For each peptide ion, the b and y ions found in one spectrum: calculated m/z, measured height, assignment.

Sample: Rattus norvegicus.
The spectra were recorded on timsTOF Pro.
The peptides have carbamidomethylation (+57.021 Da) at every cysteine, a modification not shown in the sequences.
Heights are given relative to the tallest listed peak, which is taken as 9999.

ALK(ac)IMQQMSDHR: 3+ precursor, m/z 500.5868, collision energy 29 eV
312.178: 2568 <y2>, 355.234: 5205 <b3>,
427.205: 8983 <y3>, 451.201: 6552 <y7^2>,
468.318: 5000 <b4>, 493.762: 6420 <b8^2>,
514.237: 7231 <y4>, 516.721: 5610 <y8^2>,
573.263: 7568 <y9^2>, 599.359: 1756 <b5>,
645.277: 6757 <y5>, 658.316: 9999 <y10^2>,
727.417: 5947 <b6>, 773.336: 5136 <y6>,
855.476: 1418 <b7>, 901.394: 2702 <y7>,
986.516: 3444 <b8>, 1032.435: 5742 <y8>

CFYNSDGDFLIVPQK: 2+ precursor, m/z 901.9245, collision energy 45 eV
275.171: 5234 <y2>, 308.106: 2512 <b2>,
372.224: 5756 <y3>, 471.170: 6699 <b3>,
471.293: 9999 <y4>, 584.377: 7436 <y5>,
585.213: 2095 <b4>, 672.245: 1990 <b5>,
787.272: 1675 <b6>, 844.529: 3349 <y7>,
959.320: 4763 <b8>, 959.556: 2671 <y8>,
1016.578: 2512 <y9>, 1106.388: 1204 <b9>,
1131.604: 3613 <y10>, 1218.636: 2617 <y11>,
1219.472: 1990 <b10>, 1332.679: 1623 <y12>,
1431.625: 3088 <b12>

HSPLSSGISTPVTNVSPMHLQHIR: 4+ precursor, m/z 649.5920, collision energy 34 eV
435.235: 7607 <b4>, 516.282: 5214 <y8^2>,
522.267: 4443 <b5>, 553.320: 4272 <y4>,
559.798: 9999 <y9^2>, 666.321: 7094 <b7>,
666.354: 2905 <y11^2>, 666.405: 940 <y5>,
716.878: 7436 <y12^2>, 766.412: 5727 <y13^2>,
779.405: 4016 <b8>, 814.938: 7690 <y14^2>,
865.462: 4785 <y15^2>, 866.437: 3418 <b9>,
967.484: 1794 <b10>, 1031.557: 3759 <y8>,
1154.579: 769 <b22^2>, 1163.605: 3930 <b12>,
1432.748: 940 <y12>

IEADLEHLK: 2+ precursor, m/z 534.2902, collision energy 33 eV
147.113: 629 <y1>, 243.134: 7060 <b2>,
260.197: 6572 <y2>, 397.256: 9999 <y3>,
429.198: 8603 <b4>, 526.298: 4265 <y4>,
542.282: 3217 <b5>, 639.382: 4126 <y5>,
754.409: 9438 <y6>, 808.384: 3845 <b7>,
825.446: 4545 <y7>, 954.489: 1119 <y8>

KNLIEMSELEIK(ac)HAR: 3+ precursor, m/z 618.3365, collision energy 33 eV
246.156: 3086 <y2>, 333.706: 2968 <y5^2>,
356.229: 2851 <b3>, 383.215: 4375 <y3>,
398.227: 4296 <y6^2>, 454.769: 2695 <y7^2>,
469.313: 3125 <b4>, 473.239: 3398 <b8^2>,
519.291: 3008 <y8^2>, 553.320: 9999 <y4>,
562.807: 2617 <y9^2>, 598.356: 1875 <b5>,
628.327: 2773 <y10^2>, 666.405: 6445 <y5>,
692.848: 3437 <y11^2>, 729.396: 4218 <b6>,
749.390: 3281 <y12^2>, 795.447: 3359 <y6>,
804.427: 1836 <b13^2>, 805.932: 4140 <y13^2>,
816.428: 2890 <b7>, 839.945: 2656 <b14^2>,
862.954: 2344 <y14^2>, 908.531: 4140 <y7>,
945.471: 3945 <b8>, 1037.574: 1797 <y8>,
1058.555: 2265 <b9>, 1124.606: 3203 <y9>,
1187.598: 2109 <b10>, 1255.646: 1172 <y10>,
1300.682: 1289 <b11>, 1384.689: 2148 <y11>,
1497.773: 898 <y12>

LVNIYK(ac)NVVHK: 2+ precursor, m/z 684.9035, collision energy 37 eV
213.160: 4021 <b2>, 284.172: 5922 <y2>,
327.203: 7773 <b3>, 383.240: 4401 <y3>,
440.287: 8476 <b4>, 482.309: 7392 <y4>,
596.352: 6523 <y5>, 603.350: 4619 <b5>,
766.457: 5273 <y6>, 773.456: 5541 <b6>,
887.499: 1087 <b7>, 929.520: 9999 <y7>,
986.567: 3696 <b8>, 1042.604: 6249 <y8>,
1156.647: 6845 <y9>, 1222.694: 2228 <b10>

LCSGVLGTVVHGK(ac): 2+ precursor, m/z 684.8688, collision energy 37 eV
274.122: 7695 <b2>, 361.154: 2416 <b3>,
383.204: 8031 <y3>, 418.175: 6406 <b4>,
482.272: 5170 <y4>, 517.244: 3147 <b5>,
581.341: 1236 <y5>, 630.328: 1798 <b6>,
682.388: 6406 <y6>, 687.349: 4045 <b7>,
739.410: 4326 <y7>, 788.397: 2416 <b8>,
852.494: 9999 <y8>, 887.466: 1067 <b9>,
951.562: 1629 <y9>, 1008.584: 4045 <y10>,
1095.616: 3877 <y11>, 1255.646: 1910 <y12>

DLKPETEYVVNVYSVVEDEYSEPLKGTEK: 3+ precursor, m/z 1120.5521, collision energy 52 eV
357.213: 5000 <b3>, 434.225: 7499 <y4>,
644.825: 7612 <b11^2>, 694.359: 9999 <b12^2>,
772.456: 1477 <y7>, 812.391: 7841 <y14^2>,
901.499: 8066 <y8>, 976.462: 4545 <b8>,
988.531: 3069 <y9>, 1274.129: 7841 <y22^2>,
1280.637: 5683 <y11>, 1389.174: 5795 <y24^2>,
1502.222: 3635 <y26^2>

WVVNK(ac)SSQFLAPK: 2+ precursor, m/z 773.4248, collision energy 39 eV
244.166: 7226 <y2>, 286.155: 9999 <b2>,
315.203: 6533 <y3>, 385.223: 4851 <b3>,
428.287: 8612 <y4>, 499.266: 6928 <b4>,
575.355: 5048 <y5>, 669.372: 4753 <b5>,
703.414: 3762 <y6>, 790.446: 2376 <y7>,
877.478: 8217 <y8>, 1047.583: 6928 <y9>,
1161.626: 4355 <y10>, 1231.647: 1089 <b10>,
1260.695: 4355 <y11>, 1302.684: 7031 <b11>,
1359.763: 2079 <y12>, 1399.737: 4257 <b12>

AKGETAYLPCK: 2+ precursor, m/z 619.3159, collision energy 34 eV
386.203: 9999 <b4>, 404.196: 9999 <y3>,
517.280: 8251 <y4>, 558.288: 1904 <b6>,
680.344: 3491 <y5>, 721.352: 8568 <b7>,
751.381: 5712 <y6>, 834.436: 8730 <b8>,
852.428: 4443 <y7>, 1038.492: 6191 <y9>,
1091.519: 4443 <b10>

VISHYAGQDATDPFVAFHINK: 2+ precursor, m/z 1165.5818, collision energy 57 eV
261.156: 9999 <y2>, 511.299: 5000 <y4>,
600.314: 6528 <b5>, 728.373: 625 <b7>,
729.404: 2986 <y6>, 856.431: 2846 <b8>,
1042.495: 3889 <b10>, 1258.570: 6318 <b12>

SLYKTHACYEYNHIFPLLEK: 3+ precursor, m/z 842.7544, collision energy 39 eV
276.155: 8158 <y2>, 389.239: 3244 <y3>,
498.797: 8070 <y8^2>, 502.324: 4035 <y4>,
555.819: 7631 <y9^2>, 599.376: 5087 <y5>,
627.285: 7280 <b10^2>, 708.816: 3772 <b11^2>,
746.445: 7104 <y6>, 765.838: 7631 <b12^2>,
834.367: 7367 <b13^2>, 859.529: 6664 <y7>,
890.909: 9999 <b14^2>, 964.443: 4211 <b15^2>,
996.588: 4035 <y8>, 1069.512: 6142 <b17^2>,
1110.631: 4384 <y9>, 1126.054: 5527 <b18^2>,
1190.575: 4824 <b19^2>

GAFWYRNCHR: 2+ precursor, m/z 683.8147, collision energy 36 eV
276.134: 4606 <b3>, 312.178: 4314 <y2>,
462.214: 2597 <b4>, 472.209: 2990 <y3>,
586.251: 9999 <y4>, 625.277: 3186 <b5>,
742.353: 9657 <y5>, 781.378: 3039 <b6>,
905.416: 3235 <y6>, 1091.495: 5639 <y7>,
1238.564: 539 <y8>

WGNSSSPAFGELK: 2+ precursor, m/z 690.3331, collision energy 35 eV
244.108: 5942 <b2>, 389.239: 6601 <y3>,
445.183: 3208 <b4>, 446.261: 4150 <y4>,
593.329: 6039 <y5>, 761.419: 4904 <y7>,
787.337: 7641 <b8>, 848.451: 6884 <y8>,
935.483: 9999 <y9>, 1022.515: 6132 <y10>,
1120.469: 3112 <b11>, 1136.558: 2546 <y11>,
1193.580: 6601 <y12>